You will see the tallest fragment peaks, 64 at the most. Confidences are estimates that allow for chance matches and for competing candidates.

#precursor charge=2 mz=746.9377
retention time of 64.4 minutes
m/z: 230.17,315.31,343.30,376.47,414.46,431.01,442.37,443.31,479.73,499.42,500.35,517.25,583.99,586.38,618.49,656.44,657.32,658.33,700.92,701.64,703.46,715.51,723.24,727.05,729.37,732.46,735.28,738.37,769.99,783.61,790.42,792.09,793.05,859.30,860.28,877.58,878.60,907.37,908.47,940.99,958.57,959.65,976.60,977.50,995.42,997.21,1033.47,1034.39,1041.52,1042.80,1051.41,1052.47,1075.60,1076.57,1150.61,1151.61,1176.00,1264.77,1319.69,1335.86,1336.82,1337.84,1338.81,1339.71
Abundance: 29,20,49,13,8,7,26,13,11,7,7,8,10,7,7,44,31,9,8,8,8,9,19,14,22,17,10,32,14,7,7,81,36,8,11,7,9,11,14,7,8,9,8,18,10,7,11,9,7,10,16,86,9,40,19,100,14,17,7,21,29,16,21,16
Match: [TMT6plex]-LVGSGFSVVVGSR 99%
Modified residues: a TMT 6/10/11-plex tag on the N-terminus
Chemical formula: C64[13C]4H114N17[15N]O19
Precursor error: -0.2 ppm
Share of listed intensity explained: 24%
Bonds covered: 8 of 12
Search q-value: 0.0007
From protein: Metalloreductase STEAP3 (Steap3, Q8CI59)
Order not shown by the fragments: G5-F6, V10-R13
Explained peaks: 315.31 = a1+ | 343.30 = b1+ | 414.46 = a2+ | 442.37 = b2+ | 499.42 = b3+ | 517.25 = y5+ | 586.38 = b4+ | 703.46 = y7+ | 738.37 = prec-H2O++ | 790.42 = b6+ | 877.58 = b7+ | 907.37 = y9+ | 958.57 = b8-H2O+ | 977.50 = y10-NH3+ | 1033.47 = y11-H2O+ | 1034.39 = y11-H2O+ M+1 | 1051.41 = y11+ | 1075.60 = b9+ | 1150.61 = y12+

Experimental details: Species listed for the study: Homo sapiens and Mus musculus. Recorded for this sample: material: sorted blood reticulocytes; method: TMT multiplexed, SPS-MS3 with FAIMS; fraction: BPRP fraction 06. The peptides come from proteins digested with trypsin. Fragmentation | CID. Low-resolution MS/MS; allow 0.5 m/z on fragment masses.